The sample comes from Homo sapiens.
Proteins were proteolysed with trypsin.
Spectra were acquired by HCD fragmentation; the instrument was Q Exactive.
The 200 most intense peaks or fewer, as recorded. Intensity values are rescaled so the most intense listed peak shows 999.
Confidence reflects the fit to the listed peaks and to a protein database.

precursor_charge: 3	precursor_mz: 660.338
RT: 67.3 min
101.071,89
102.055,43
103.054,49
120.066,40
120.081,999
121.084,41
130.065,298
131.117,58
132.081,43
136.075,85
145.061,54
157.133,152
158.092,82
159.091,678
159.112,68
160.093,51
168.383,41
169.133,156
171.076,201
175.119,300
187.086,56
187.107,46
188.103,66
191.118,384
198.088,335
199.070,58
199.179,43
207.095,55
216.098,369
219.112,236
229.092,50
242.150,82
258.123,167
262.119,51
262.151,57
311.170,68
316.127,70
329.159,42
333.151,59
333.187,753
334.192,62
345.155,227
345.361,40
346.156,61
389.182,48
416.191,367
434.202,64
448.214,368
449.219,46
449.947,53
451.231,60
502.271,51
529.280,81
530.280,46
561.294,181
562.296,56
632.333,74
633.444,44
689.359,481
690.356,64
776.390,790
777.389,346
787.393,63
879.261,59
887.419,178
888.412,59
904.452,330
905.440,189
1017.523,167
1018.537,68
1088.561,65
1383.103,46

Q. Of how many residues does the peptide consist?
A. 19 residues in total.

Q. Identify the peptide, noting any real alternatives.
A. AFNTISAWALQSGALDASR - 0.99

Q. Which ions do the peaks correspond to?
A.
mz,ion
101.071,Q immonium
120.081,F immonium
121.084,F immonium isotope
145.061,int SG
158.092,y1-NH3+
159.091,W immonium
160.093,W immonium isotope
175.119,y1+
191.118,a2+
216.098,y4-NH3++
219.112,b2+
242.150,int LQ
258.123,int AW
262.119,int FN
262.151,y2+
316.127,b3-NH3+
329.159,int AWA
333.151,b3+
333.187,y3+
334.192,y3+ isotope
345.155,int SAW
346.156,int SAW isotope
416.191,b4-H2O+
434.202,b4+
448.214,y4+
449.219,y4+ isotope
529.280,b5-H2O+
530.280,b5-H2O+ isotope
561.294,y5+
562.296,y5+ isotope
632.333,y6+
689.359,y7+
690.356,y7+ isotope
776.390,y8+
777.389,y8+ isotope
887.419,y9-NH3+
904.452,y9+
1017.523,y10+
1088.561,y11+